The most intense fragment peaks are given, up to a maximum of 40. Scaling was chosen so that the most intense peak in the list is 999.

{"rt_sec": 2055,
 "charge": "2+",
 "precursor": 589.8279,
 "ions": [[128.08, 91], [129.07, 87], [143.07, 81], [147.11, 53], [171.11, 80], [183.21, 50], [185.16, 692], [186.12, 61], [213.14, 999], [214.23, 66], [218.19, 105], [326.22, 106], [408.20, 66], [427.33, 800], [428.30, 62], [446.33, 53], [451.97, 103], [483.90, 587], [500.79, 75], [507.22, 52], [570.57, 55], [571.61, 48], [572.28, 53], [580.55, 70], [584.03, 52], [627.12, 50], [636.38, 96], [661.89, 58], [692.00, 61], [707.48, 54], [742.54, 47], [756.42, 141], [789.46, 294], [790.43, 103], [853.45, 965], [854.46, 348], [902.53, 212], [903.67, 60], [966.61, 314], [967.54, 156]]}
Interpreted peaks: 147.11 [y1+ +K] | 218.19 [y2+ +A] | 446.33 [y4+ +VE] | 756.42 [y6+ +YM(ox)] | 853.45 [y7+ +P] | 427.33 [y7++] | 966.61 [y8+ +L] | 483.90 [y8++] | 213.14 [b2+ +LV] | 326.22 [b3+ +L] | 185.16 [a2+] | 854.46 [y7+ isotope] | 967.54 [y8+ isotope]
What it could be:
1. LVLPYM(ox)VEAK (prob. 99%)
Calculated monoisotopic mass: 1177.6417 Da
Explained intensity: 71%
Bonds covered: 6 of 9
From protein: Short-chain dehydrogenase/reductase SDR (Ccel_0911, B8I8P9)
Residues: 124-133
Protein's organism: Ruminiclostridium cellulolyticum

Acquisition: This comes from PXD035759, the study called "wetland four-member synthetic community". The sample: organism: Ruminiclostridium cellulolyticum + Desulfovibrio vulgaris + Methanospirillum hungatei + Methanosaeta concilii; strain: H10 + Hildenborough + JF-1 + GP6; material: cells (quad-culture cell pellet); medium: modified VM medium with 10 g/L cellulose. Digestion was done with trypsin. Spectra were acquired by HCD fragmentation; the instrument was LTQ Orbitrap Elite. Fragment m/z values are accurate only to about 0.5.